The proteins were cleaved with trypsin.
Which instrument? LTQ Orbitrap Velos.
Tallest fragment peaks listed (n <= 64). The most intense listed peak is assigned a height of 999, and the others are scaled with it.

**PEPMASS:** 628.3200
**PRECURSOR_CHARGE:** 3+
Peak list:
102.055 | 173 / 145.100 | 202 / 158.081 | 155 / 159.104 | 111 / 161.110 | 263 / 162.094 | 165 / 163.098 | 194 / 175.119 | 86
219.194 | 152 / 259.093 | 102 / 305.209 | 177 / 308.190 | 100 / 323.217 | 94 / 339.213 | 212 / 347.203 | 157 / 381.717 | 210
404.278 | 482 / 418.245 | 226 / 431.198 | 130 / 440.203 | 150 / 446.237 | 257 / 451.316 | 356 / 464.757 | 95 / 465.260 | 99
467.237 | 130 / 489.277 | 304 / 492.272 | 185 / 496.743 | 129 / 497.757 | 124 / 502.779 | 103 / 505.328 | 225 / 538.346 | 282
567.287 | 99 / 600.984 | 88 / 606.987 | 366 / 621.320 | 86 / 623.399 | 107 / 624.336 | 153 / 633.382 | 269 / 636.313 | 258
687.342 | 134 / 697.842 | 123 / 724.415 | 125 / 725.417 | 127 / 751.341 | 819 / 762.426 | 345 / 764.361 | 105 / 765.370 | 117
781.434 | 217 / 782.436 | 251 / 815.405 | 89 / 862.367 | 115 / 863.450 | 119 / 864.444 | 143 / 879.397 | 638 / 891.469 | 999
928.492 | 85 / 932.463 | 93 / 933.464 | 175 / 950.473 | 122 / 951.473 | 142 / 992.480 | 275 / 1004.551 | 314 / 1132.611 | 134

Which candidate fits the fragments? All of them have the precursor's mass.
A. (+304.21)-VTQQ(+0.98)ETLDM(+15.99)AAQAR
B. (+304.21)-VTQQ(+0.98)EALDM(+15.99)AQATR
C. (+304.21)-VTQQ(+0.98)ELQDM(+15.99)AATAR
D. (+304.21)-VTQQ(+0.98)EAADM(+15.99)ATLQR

Best fit: C

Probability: 0.95
Annotation: 102.055 [imm E], 175.119 [y1], 259.093 [internal Q(+0.98)E], 347.203 [y3], 404.278 [b1], 418.245 [y4], 431.198 [y8-H2O^2+], 440.203 [y8^2+], 489.277 [y5], 496.743 [y9^2+], 505.328 [b2], 606.987 [parent-CH4SO^3+], 633.382 [b3], 636.313 [y6], 687.342 [y7-CH4SO], 751.341 [y7], 762.426 [b4], 862.367 [y8-NH3], 879.397 [y8], 891.469 [b5], 992.480 [y9], 1004.551 [b6], 1132.611 [b7]